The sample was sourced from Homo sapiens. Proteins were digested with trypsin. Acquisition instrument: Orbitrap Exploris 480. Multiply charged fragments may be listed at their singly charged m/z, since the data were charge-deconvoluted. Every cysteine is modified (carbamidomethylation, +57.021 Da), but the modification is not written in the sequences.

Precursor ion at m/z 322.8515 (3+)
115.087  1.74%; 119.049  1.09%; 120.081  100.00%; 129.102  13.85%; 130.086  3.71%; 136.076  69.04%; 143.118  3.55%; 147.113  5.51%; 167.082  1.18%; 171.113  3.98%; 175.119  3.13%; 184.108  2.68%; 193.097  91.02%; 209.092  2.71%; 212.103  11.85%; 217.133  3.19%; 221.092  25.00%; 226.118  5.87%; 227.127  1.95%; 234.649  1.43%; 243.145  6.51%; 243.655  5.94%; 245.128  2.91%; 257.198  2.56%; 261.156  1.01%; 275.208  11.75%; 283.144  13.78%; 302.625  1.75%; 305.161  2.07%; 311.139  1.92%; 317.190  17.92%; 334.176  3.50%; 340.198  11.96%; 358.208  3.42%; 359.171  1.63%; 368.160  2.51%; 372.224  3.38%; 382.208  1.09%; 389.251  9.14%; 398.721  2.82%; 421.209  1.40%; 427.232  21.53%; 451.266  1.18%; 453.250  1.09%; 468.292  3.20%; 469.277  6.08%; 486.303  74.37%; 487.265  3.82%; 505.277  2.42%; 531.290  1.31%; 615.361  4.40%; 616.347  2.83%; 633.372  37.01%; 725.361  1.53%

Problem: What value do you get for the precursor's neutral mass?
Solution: 965.533 Da, from (m/z − 1.00728) × 3.

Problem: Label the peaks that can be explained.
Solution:
147.11	y1
275.21	y2
389.25	y3
486.30	y4
243.66	y4++
633.37	y5
317.19	y5++
398.72	y6++
427.23	y7++
171.11	b2
334.18	b3
129.10	y1-H2O
130.09	y1-NH3
257.20	y2-H2O
372.22	y3-NH3
468.29	y4-H2O
469.28	y4-NH3
616.35	y5-NH3
143.12	a2
184.11	internal PN-CO
193.10	internal GY-CO
212.10	internal PN
217.13	internal FP-CO
221.09	internal GY
243.15	internal NK
245.13	internal FP
283.14	internal YF-CO
311.14	internal YF
340.20	internal PNK
359.17	internal FPN
368.16	internal GYF
487.27	internal FPNK
120.08	immonium F
136.08	immonium Y

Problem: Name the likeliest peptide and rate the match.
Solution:
  LGYFPNKK (near certain, 99%)